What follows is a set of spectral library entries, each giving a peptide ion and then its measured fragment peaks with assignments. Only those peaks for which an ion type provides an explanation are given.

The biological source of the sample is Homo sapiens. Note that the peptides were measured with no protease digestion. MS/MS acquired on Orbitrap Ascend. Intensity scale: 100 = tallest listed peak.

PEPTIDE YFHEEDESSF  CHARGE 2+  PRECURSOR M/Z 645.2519
110.071	13	immonium H
120.081	100	immonium F
136.076	23	immonium Y
166.086	75	y_1
253.118	53	y_2
267.110	11	internal HE
448.199	31	b_3
511.177	13	internal HEED
577.239	17	b_4
706.284	41	b_5
821.313	41	b_6
950.360	49	b_7
1019.377	59	b_8-H2O
1037.393	35	b_8
1106.406	53	b_9-H2O
1124.418	31	b_9
Confidence in the match: 99%